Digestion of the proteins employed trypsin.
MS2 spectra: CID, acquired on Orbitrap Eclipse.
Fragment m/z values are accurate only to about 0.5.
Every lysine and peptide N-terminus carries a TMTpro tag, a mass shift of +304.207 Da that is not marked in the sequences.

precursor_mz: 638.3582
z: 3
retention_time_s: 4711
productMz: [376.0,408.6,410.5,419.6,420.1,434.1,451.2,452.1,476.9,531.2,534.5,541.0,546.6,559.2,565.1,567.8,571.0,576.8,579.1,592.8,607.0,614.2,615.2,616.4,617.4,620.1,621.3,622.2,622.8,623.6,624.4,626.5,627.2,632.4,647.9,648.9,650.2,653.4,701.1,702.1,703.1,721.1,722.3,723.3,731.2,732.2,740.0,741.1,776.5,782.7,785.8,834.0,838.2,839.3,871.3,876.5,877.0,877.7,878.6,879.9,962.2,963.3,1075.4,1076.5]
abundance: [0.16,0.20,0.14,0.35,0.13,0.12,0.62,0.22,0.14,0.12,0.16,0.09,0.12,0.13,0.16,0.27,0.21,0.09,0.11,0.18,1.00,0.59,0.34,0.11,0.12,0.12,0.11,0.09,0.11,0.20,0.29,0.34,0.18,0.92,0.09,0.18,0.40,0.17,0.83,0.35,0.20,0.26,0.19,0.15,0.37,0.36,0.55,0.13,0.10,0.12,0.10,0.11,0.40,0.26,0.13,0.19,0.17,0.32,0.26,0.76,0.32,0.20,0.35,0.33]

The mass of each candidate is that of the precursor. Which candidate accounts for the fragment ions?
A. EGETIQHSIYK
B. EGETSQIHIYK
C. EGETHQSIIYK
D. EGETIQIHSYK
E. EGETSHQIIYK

Option D. Count of matched b and y ions: 10 for A, 8 for B, 8 for C, 15 for D and 8 for E.

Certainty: secure
Assigned peaks: y4^2 = 419.6 | b1 = 434.1 | y1 = 451.2 | y1 M+1 = 452.1 | b8^2 = 607.0 | y2 = 614.2 | b3 = 620.1 | precursor-18^3 = 632.4 | b9^2 = 650.2 | y3 = 701.1 | y3 M+1 = 702.1 | b4 = 721.1 | y10^2 = 740.0 | y4 = 838.2 | y4 M+1 = 839.3 | b6 = 962.2 | b6 M+1 = 963.3 | b7 = 1075.4